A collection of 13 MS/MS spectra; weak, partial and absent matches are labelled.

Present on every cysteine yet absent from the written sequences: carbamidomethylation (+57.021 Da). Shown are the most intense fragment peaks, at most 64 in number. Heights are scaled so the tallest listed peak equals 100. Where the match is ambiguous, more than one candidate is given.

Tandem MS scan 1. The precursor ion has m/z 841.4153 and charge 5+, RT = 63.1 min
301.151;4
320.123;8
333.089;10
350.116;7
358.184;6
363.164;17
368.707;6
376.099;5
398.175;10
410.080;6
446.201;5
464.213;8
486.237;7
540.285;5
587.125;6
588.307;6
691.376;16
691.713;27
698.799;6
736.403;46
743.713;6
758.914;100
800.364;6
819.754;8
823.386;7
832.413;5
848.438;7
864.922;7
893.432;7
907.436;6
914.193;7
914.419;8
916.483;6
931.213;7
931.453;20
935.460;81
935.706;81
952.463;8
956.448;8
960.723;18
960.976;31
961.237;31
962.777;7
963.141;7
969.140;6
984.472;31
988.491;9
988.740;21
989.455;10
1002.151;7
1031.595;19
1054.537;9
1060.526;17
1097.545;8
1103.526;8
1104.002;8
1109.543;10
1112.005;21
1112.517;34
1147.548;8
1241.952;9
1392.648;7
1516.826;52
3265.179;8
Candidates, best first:
* YAQTPANMFYIVACDNRDQRRDPPQYPVVPVHLDR isolated at M+1, probability 55%
Neutral mass: 4202.040 Da (M+1 peak)
Labelled peaks: 301.15: int. AQT | 363.16: b3 | 368.71: y6++ | 446.20: b4-H2O | 464.21: b4 | 540.29: y4 | 691.38: y17+++ | 691.71: y17+++ iso1 | 736.40: y6 | 758.91: y13++ | 819.75: y20+++ | 1031.60: y9 | 1516.83: y13

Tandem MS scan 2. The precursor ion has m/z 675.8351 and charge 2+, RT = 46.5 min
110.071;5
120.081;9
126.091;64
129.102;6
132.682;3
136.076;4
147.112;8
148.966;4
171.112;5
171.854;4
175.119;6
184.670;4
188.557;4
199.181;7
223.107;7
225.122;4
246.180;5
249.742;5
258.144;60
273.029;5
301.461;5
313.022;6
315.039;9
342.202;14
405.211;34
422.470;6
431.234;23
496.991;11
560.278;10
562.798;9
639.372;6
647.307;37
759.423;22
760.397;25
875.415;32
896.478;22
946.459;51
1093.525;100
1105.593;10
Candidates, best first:
* [+42.0106]-SKFADLSEAANR, probability 98%
Protein's organism: Homo sapiens | Neutral mass: 1349.656 Da | Order taken from the database: S1-K2, A9-N11
Labelled peaks: 120.08: imm F | 175.12: y1 | 258.14: b2 | 405.21: b3 | 431.23: y4 | 560.28: y5 | 647.31: y6 | 760.40: y7 | 875.42: y8 | 946.46: y9 | 1093.53: y10

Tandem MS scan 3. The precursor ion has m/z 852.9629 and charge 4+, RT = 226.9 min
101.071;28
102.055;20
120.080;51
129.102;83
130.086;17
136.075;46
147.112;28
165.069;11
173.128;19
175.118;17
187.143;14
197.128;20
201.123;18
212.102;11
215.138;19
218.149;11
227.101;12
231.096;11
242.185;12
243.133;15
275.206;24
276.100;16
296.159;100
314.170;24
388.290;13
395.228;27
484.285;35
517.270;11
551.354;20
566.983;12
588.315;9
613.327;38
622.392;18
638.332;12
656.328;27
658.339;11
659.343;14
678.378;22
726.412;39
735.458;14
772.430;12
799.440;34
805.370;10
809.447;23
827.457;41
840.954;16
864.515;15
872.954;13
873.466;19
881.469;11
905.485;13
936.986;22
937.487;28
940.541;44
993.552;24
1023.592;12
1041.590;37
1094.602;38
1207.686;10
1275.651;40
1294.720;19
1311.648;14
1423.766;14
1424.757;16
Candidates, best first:
* RVLDELTLTKADLEM[+15.9949]QIESLTEELAYLKK, probability 99%
Protein's organism: Homo sapiens | Neutral mass: 3407.822 Da | Order taken from the database: R1-D4, K10-D12, L13-E14, E23-L24
Labelled peaks: 101.07: imm Q | 102.06: imm E | 120.08: b2-NH3++ | 129.10: y1-H2O | 130.09: y1-NH3 | 136.08: imm Y | 147.11: y1 | 173.13: int. SL-CO | 187.14: int. LT-CO | 197.13: int. LT-H2O | 201.12: int. SL | 215.14: int. LT | 231.10: int. TE | 242.19: int. LK | 243.13: int. EL | 275.21: y2 | 276.10: int. M[+15.9949]Q | 296.16: int. ELA-H2O | 314.17: int. ELA | 388.29: y3 | 484.29: b4 | 551.35: y4 | 613.33: b5 | 622.39: y5 | 678.38: b12++ | 726.41: b6 | 799.44: b14++ | 809.45: b7-H2O | 827.46: b7 | 864.52: y7 | 872.95: b15++ | 936.99: b16++ | 937.49: b16++ iso1 | 940.54: b8 | 993.55: y8 | 1041.59: b9 | 1094.60: y9 | 1207.69: y10 | 1294.72: y11 | 1423.77: y12

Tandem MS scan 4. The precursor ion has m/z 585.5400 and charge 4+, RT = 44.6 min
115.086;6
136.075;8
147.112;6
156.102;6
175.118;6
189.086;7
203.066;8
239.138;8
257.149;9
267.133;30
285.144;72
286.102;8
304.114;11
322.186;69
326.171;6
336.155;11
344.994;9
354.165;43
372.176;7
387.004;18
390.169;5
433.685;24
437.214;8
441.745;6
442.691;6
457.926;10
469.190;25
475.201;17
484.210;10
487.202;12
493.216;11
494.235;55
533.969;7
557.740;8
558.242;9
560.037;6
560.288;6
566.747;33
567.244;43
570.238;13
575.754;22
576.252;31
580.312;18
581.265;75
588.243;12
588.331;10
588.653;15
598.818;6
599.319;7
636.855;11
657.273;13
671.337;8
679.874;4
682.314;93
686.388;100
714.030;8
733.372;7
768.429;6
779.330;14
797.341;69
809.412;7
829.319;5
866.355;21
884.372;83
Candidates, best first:
* [+43.0058]-EELKRDLAKDITSDTSGDFR, probability 90%
Protein's organism: Homo sapiens | Neutral mass: 2338.131 Da | Order taken from the database: E1-I11
Labelled peaks: 175.12: y1 | 189.09: int. TS | 203.07: int. SD | 286.10: int. TSD-H2O | 304.11: int. TSD | 322.19: y2 | 390.17: y7-H2O++ | 433.69: y8-H2O++ | 437.21: y3 | 442.69: y8++ | 484.21: y9-H2O++ | 493.22: y9++ | 494.24: y4 | 581.27: y5 | 682.31: y6 | 779.33: y7-H2O | 797.34: y7 | 866.36: y8-H2O | 884.37: y8

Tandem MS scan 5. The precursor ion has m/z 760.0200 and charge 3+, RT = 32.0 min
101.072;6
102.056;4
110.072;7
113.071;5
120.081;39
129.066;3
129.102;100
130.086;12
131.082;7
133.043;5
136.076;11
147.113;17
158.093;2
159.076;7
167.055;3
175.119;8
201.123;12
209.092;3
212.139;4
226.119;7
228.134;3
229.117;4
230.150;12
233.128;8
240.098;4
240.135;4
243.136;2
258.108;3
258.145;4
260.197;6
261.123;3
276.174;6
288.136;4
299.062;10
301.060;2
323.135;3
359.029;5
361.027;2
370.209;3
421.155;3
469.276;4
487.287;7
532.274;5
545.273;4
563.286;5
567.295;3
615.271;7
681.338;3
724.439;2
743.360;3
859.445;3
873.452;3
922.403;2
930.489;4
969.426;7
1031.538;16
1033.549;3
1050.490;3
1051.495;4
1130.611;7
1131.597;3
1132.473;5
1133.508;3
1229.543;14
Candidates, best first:
* GTFKEQNDKPYCQNCFLK isolated at M+1, probability 90%
Protein's organism: Homo sapiens | Neutral mass: 2277.038 Da (M+1 peak) | Order taken from the database: G1-T2, F3-K4, Q6-K9, P10-Y11, C12-Q13, C15-F16
Labelled peaks: 101.07: imm Q | 102.06: imm E | 120.08: imm F | 129.10: y1-H2O | 130.09: y1-NH3 | 131.08: a2 | 133.04: imm C(cam) | 136.08: imm Y | 147.11: y1 | 159.08: b2 | 260.20: y2 | 288.14: b3-H2O | 421.16: int. PYC | 545.27: b5-H2O | 563.29: b5 | 567.30: y4 | 615.27: y9++ | 681.34: y5 | 922.40: y14++ | 969.43: y7 | 1229.54: y9

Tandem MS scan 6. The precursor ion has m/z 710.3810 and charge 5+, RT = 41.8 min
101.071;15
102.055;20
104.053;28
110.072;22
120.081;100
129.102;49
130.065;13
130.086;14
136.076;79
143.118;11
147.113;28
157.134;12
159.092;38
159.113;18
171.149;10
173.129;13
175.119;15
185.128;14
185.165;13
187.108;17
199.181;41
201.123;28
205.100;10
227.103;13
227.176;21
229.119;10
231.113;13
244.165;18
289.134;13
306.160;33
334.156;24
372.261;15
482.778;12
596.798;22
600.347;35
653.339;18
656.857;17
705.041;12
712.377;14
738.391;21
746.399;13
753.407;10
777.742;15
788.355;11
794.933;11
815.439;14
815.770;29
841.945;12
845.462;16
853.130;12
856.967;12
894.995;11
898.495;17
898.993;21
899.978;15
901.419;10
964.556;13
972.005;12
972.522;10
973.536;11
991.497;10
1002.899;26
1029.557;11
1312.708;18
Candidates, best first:
* MTMDKTGLLLLSDPDKVTIGLLFWDGRGEGLR, probability 90%
Protein's organism: Homo sapiens | Neutral mass: 3546.869 Da | Order taken from the database: M1-L9, S12-K16, G20-L21, F23-L31
Labelled peaks: 102.06: imm E | 104.05: imm M | 120.08: imm F | 159.09: imm W | 175.12: y1 | 205.10: a2 | 596.80: y10++ | 653.34: y11++ | 738.39: y13++ | 777.74: y21+++ | 794.93: y14++ | 815.44: y22+++ | 815.77: y22+++ iso1 | 845.46: y15++ | 853.13: y23+++ | 895.00: y16++ | 972.01: b18-NH3++ | 991.50: b9

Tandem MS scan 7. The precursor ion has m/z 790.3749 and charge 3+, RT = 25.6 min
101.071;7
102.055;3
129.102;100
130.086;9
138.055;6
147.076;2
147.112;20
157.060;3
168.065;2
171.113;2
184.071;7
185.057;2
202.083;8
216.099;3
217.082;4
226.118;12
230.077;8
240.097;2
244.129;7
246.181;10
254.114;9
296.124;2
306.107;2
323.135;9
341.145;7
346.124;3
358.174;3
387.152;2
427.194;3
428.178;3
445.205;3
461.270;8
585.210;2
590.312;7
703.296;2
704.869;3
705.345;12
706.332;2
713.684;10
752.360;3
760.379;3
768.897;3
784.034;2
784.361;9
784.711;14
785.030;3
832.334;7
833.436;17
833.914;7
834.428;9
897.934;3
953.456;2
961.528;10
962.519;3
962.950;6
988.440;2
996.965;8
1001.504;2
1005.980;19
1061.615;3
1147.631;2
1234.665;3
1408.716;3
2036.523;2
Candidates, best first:
* NDKSEEEQSSSSVKKDETNVK isolated at M+1, probability 90%
Protein's organism: Homo sapiens | Neutral mass: 2368.103 Da (M+1 peak) | Order taken from the database: N1-D2, S12-V13, T18-N19
Labelled peaks: 101.07: imm Q | 102.06: imm E | 129.10: y1-H2O | 130.09: y1-NH3 | 147.11: y1 | 202.08: a2 | 216.10: int. QS | 217.08: int. SE | 230.08: b2 | 244.13: int. DK | 246.18: y2 | 341.15: b3-NH3 | 346.12: int. SEE | 358.17: b3 | 387.15: int. EEQ | 427.19: b4-H2O | 428.18: b4-NH3 | 445.21: b4 | 461.27: y4 | 590.31: y5 | 703.30: b6 | 704.87: y13++ | 705.35: y6 | 713.68: y19+++ | 760.38: y14-NH3++ | 768.90: y14++ | 784.03: parent-H2O+++ | 784.36: parent-NH3+++ | 832.33: b7 | 833.44: y7 | 897.93: y16++ | 953.46: y17-H2O++ | 961.53: y8 | 996.97: y18-H2O++ | 1005.98: y18++ | 1147.63: y10 | 1234.67: y11 | 1408.72: y13

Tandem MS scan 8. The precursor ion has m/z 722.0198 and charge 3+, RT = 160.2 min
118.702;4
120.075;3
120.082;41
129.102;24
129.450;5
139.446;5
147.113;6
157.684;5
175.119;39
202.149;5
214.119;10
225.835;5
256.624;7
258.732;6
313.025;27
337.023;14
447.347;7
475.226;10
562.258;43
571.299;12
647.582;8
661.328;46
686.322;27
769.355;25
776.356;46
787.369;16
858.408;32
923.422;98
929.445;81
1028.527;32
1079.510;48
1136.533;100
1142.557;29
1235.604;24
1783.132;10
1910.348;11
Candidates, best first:
* [+43.0058]-RGTGGVDTAAVGGVFDVSNADR, probability 99%
Protein's organism: Homo sapiens | Neutral mass: 2163.038 Da | Order taken from the database: R1-V6, N19-D21
Labelled peaks: 120.08: imm F | 175.12: y1 | 214.12: int. GGV | 475.23: y4 | 562.26: y5 | 571.30: b6 | 661.33: y6 | 686.32: b7 | 769.36: b8-H2O | 776.36: y7 | 787.37: b8 | 858.41: b9 | 923.42: y8 | 929.45: b10 | 1079.51: y10 | 1136.53: y11 | 1142.56: b13 | 1235.60: y12

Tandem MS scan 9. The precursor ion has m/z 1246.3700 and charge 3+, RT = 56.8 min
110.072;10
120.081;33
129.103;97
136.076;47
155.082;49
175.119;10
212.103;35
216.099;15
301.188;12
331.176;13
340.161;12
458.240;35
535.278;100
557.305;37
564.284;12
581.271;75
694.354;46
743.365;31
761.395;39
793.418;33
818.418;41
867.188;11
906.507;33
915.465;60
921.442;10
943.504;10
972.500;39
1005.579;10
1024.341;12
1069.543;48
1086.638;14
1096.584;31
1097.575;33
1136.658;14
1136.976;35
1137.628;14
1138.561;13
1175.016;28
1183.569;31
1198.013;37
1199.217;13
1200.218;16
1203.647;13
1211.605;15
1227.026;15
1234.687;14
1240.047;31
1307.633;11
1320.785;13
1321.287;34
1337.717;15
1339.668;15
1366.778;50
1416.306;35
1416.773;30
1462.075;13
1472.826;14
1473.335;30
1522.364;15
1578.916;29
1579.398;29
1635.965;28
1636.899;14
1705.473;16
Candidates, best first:
* SQIHDIVLVGGSTRIPKIQ[+0.9840]KLLQDFFNGKELNK, probability 80%
Neutral mass: 3736.088 Da
Labelled peaks: 110.07: imm H | 120.08: imm F | 129.10: y1-H2O | 216.10: b2 | 301.19: a3 | 581.27: b5 | 694.35: b6 | 793.42: b7 | 906.51: b8 | 1005.58: b9 | 1086.64: b20++ | 1096.58: y9 | 1136.98: y30+++ | 1137.63: y19++ | 1211.61: y10 | 1339.67: y11 | 1366.78: y24++ | 1416.31: y25++ | 1472.83: y26++ | 1473.34: y26++ iso1 | 1522.36: y27++ | 1578.92: y28++

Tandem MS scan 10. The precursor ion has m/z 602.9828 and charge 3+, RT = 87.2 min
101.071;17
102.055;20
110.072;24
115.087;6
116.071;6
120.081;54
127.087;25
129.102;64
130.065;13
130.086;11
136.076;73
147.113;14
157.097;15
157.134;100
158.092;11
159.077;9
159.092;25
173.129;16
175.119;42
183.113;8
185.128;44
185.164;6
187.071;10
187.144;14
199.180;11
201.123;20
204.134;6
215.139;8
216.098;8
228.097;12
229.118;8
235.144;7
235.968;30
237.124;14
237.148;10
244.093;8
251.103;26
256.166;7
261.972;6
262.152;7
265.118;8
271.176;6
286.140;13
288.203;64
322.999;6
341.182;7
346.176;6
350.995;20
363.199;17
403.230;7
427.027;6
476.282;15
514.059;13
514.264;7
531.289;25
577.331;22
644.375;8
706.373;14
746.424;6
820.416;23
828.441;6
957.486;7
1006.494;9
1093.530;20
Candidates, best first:
* [+43.0058]-AIASSLKSWNETLTSR, probability 85%
* AIASSLK[+43.0058]SWNETLTSR, probability 15%
The doubt is over which residue is modified.
Protein's organism: Homo sapiens | Neutral mass: 1805.927 Da | Order taken from the database: A1-K7
Labelled peaks, assuming the first: 102.06: imm E | 158.09: y1-NH3 | 159.09: imm W | 175.12: y1 | 262.15: y2 | 271.18: a3 | 346.18: y3-NH3 | 363.20: y3 | 476.28: y4 | 577.33: y5 | 706.37: y6 | 820.42: y7 | 1006.49: y8 | 1093.53: y9

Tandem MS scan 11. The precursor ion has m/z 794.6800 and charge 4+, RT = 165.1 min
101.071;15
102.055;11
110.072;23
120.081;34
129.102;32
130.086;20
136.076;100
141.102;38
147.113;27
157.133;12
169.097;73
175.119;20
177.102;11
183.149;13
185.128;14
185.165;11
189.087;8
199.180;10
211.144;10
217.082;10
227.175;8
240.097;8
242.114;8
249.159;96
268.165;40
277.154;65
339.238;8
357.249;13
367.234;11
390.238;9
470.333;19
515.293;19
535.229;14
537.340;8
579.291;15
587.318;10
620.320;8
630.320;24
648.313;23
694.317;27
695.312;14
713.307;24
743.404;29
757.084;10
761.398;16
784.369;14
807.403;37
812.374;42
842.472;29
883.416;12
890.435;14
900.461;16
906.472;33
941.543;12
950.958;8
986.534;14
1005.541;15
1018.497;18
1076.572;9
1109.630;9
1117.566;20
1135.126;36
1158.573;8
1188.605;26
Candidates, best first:
* YLIATSEQPIAALHRDEWLRPEDLPIK isolated at M+1, probability 60%
Neutral mass: 3174.691 Da (M+1 peak)
Labelled peaks: 101.07: imm Q | 102.06: imm E | 110.07: imm H | 129.10: y1-H2O | 130.09: y1-NH3 | 136.08: imm Y | 147.11: y1 | 249.16: a2 | 277.15: b2 | 339.24: y3-H2O | 357.25: y3 | 390.24: b3 | 470.33: y4 | 757.08: y19+++ | 1135.13: y19++
Probable co-eluting peptide: AYYHLLEQVAPKGDEEGVPAVVIDM[+15.9949]SGLR (4+, m/z 793.90): 175.12: y1 | 535.23: b4 | 579.29: y5 | 648.31: b5 | 694.32: y6 | 761.40: b6 | 807.40: y7 | 890.44: b7 | 906.47: y8 | 1005.54: y9 | 1018.50: b8 | 1076.57: y10 | 1117.57: b9 | 1188.61: b10

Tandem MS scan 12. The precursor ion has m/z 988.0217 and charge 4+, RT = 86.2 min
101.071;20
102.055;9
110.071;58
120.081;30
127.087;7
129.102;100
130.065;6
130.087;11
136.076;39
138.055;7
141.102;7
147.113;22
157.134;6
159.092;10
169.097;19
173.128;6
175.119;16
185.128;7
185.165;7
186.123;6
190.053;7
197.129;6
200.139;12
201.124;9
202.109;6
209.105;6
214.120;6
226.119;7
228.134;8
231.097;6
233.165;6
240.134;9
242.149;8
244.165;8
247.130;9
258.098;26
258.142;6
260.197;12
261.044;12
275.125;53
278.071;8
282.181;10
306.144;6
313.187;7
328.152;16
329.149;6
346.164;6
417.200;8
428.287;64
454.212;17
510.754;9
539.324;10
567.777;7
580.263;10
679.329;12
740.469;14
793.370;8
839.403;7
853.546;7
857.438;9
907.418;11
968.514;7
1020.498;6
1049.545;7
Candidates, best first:
* HHAAYVNNLNVTEEKYQEALAKGDVTAQIALQPALK isolated at M+1, probability 90%
Protein's organism: Homo sapiens | Neutral mass: 3948.058 Da (M+1 peak) | Order taken from the database: V11-Q28, A30-Q32, P33-A34
Labelled peaks: 101.07: imm Q | 102.06: imm E | 110.07: imm H | 129.10: y1-H2O | 130.09: y1-NH3 | 136.08: imm Y | 141.10: int. PA-CO | 147.11: y1 | 157.13: int. AL-CO | 169.10: int. PA | 173.13: int. VT-CO | 185.13: int. AL | 186.12: int. KG | 200.14: int. AK | 201.12: int. VT | 209.11: b4++ | 214.12: int. VN | 226.12: int. QP | 228.13: int. NL | 231.10: int. TE | 242.15: int. QI | 247.13: a2 | 260.20: y2 | 275.13: b2 | 282.18: int. PAL | 306.14: int. AAY | 313.19: int. AQI | 328.15: b3-H2O | 346.16: b3 | 417.20: b4 | 428.29: y4 | 454.21: b8++ | 510.75: b9++ | 539.32: y5-NH3 | 567.78: b10++ | 580.26: b5 | 679.33: b6 | 740.47: y7 | 793.37: b7 | 853.55: y8 | 907.42: b8 | 1020.50: b9

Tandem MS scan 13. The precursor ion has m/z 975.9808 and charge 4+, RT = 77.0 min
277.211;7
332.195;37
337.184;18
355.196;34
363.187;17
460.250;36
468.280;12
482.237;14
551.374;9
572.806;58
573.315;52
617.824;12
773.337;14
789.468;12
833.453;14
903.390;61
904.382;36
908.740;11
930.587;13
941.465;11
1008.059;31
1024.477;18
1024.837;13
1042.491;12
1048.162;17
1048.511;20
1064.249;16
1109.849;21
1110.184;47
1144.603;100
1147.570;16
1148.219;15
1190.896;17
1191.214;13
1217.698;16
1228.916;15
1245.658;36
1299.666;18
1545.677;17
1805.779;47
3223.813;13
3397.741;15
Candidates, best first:
* AFIQLWAFDAVKGKCVLFPYGGCQGNGNKFYSEK isolated at M+1, probability 60%
Neutral mass: 3899.894 Da (M+1 peak)
Labelled peaks: 332.20: b3 | 363.19: y3 | 460.25: b4 | 773.34: y14++ | 903.39: y16++ | 1024.48: y18-H2O++ | 1109.85: y29+++ | 1110.18: y29+++ iso1 | 1147.57: y30+++ | 1545.68: y14 | 1805.78: y16

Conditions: This one is from Homo sapiens. Digestion: trypsin. Fragmentation used: HCD.